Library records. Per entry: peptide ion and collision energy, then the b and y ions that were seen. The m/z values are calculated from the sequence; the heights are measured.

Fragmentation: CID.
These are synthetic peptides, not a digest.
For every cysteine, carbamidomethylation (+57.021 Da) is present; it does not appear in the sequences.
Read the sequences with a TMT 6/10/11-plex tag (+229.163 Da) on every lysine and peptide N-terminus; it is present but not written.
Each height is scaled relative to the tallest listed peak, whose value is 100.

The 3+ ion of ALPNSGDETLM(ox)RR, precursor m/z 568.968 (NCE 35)
(346.697, 22%)(y5²⁺) (411.219, 100%)(y6²⁺) (414.291, 44%)(b2)
(625.387, 11%)(b4) (646.307, 11%)(y11²⁺) (765.893, 11%)(b12²⁺)
(884.468, 67%)(b7) (1013.510, 11%)(b8)

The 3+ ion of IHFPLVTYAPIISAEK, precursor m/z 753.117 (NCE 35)
(376.276, 16%)(y1) (419.263, 3%)(b5²⁺) (468.797, 10%)(b6²⁺)
(480.313, 1%)(b2) (493.808, 41%)(y7²⁺) (505.318, 59%)(y2)
(519.321, 7%)(b7²⁺) (529.326, 6%)(y8²⁺) (576.355, 32%)(y3)
(600.853, 25%)(b8²⁺) (610.858, 2%)(y9²⁺) (627.382, 8%)(b3)
(636.371, 100%)(b9²⁺) (661.382, 2%)(y10²⁺) (663.387, 50%)(y4)
(684.898, 9%)(b10²⁺) (724.434, 2%)(b4) (741.440, 18%)(b11²⁺)
(776.472, 21%)(y5) (797.982, 37%)(b12²⁺) (815.984, 1%)(y13²⁺)
(837.518, 1%)(b5) (841.498, 28%)(b13²⁺) (877.016, 14%)(b14²⁺)
(889.556, 3%)(y6) (936.587, 4%)(b6) (941.537, 21%)(b15²⁺)
(958.048, 1%)(y15²⁺) (986.608, 76%)(y7) (1037.635, 2%)(b7)
(1057.646, 11%)(y8) (1200.698, 4%)(b8) (1220.709, 2%)(y9)
(1271.735, 24%)(b9) (1321.756, 2%)(y10)

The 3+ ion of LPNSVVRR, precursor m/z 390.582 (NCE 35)
(175.119, 45%)(y1) (215.648, 5%)(y3²⁺) (265.182, 7%)(y4²⁺)
(308.698, 100%)(y5²⁺) (331.220, 9%)(y2) (343.254, 41%)(b1)
(365.720, 9%)(y6²⁺) (414.246, 47%)(y7²⁺) (430.288, 32%)(y3)
(440.307, 3%)(b2) (498.314, 49%)(b7²⁺) (529.357, 5%)(y4)
(554.350, 20%)(b3) (616.389, 4%)(y5) (641.382, 17%)(b4)
(740.450, 6%)(b5) (839.519, 2%)(b6)

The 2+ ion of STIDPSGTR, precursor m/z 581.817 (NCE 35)
(418.250, 1%)(b2) (517.273, 100%)(y5) (531.334, 1%)(b3)
(646.361, 99%)(b4)

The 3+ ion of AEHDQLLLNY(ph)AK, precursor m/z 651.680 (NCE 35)
(188.642, 2%)(y1²⁺) (284.158, 1%)(b3²⁺) (301.207, 4%)(b1)
(341.672, 5%)(b4²⁺) (345.675, 15%)(y3²⁺) (376.276, 95%)(y1)
(402.696, 16%)(y4²⁺) (405.701, 56%)(b5²⁺) (430.250, 9%)(b2)
(447.313, 45%)(y2) (459.238, 40%)(y5²⁺) (462.243, 100%)(b6²⁺)
(515.780, 18%)(y6²⁺) (518.785, 99%)(b7²⁺) (567.309, 20%)(b3)
(572.322, 20%)(y7²⁺) (575.327, 45%)(b8²⁺) (632.348, 80%)(b9²⁺)
(636.352, 84%)(y8²⁺) (682.336, 19%)(b4) (690.343, 32%)(y3)
(753.863, 56%)(b10²⁺) (762.395, 4%)(y10²⁺) (789.382, 22%)(b11²⁺)
(804.385, 75%)(y4) (810.394, 7%)(b5) (917.469, 49%)(y5)
(923.478, 11%)(b6) (1030.554, 13%)(y6) (1036.562, 22%)(b7)
(1143.638, 13%)(y7) (1149.646, 25%)(b8)

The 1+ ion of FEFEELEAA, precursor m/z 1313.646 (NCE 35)
(377.239, 1%)(b1) (506.281, 13%)(b2) (653.350, 11%)(b3)
(782.392, 33%)(b4) (911.435, 76%)(b5) (1024.519, 59%)(b6)
(1153.562, 100%)(b7) (1224.599, 65%)(b8)

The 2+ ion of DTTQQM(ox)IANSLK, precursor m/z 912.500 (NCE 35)
(345.197, 33%)(b1) (376.276, 73%)(y1) (446.245, 16%)(b2)
(489.360, 31%)(y2) (547.292, 23%)(b3) (575.329, 2%)(y8²⁺)
(576.392, 51%)(y3) (675.351, 48%)(b4) (690.435, 68%)(y4)
(740.406, 3%)(y11²⁺) (761.472, 100%)(y5) (803.410, 75%)(b5)
(874.556, 54%)(y6) (950.445, 31%)(b6) (1021.591, 27%)(y7)
(1063.529, 51%)(b7) (1134.566, 33%)(b8) (1149.650, 26%)(y8)
(1248.609, 24%)(b9) (1277.708, 10%)(y9) (1335.641, 10%)(b10)
(1378.756, 14%)(y10) (1448.725, 26%)(b11) (1479.804, 22%)(y11)

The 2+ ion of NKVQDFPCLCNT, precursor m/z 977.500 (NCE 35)
(394.139, 2%)(y3) (507.223, 1%)(y4) (595.850, 12%)(b6²⁺)
(644.377, 4%)(b7²⁺) (701.471, 9%)(b2) (724.392, 18%)(b8²⁺)
(764.307, 32%)(y6) (780.934, 16%)(b9²⁺) (800.539, 11%)(b3)
(860.949, 31%)(b10²⁺) (911.375, 41%)(y7) (917.971, 29%)(b11²⁺)
(928.598, 15%)(b4) (1026.402, 4%)(y8) (1043.625, 100%)(b5)
(1154.460, 2%)(y9) (1190.693, 60%)(b6) (1287.746, 2%)(b7)
(1447.777, 3%)(b8) (1560.861, 7%)(b9)

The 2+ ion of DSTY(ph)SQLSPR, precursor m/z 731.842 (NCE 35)
(272.172, 58%)(y2) (344.193, 4%)(y6²⁺) (345.197, 100%)(b1)
(359.204, 57%)(y3) (432.229, 14%)(b2) (472.288, 23%)(y4)
(516.232, 2%)(y8²⁺) (533.277, 8%)(b3) (600.346, 8%)(y5)
(687.378, 14%)(y6) (776.307, 12%)(b4) (863.339, 5%)(b5)
(930.408, 8%)(y7) (991.397, 31%)(b6) (1031.456, 17%)(y8)
(1104.481, 60%)(b7) (1118.488, 82%)(y9) (1191.513, 12%)(b8)
(1288.566, 16%)(b9)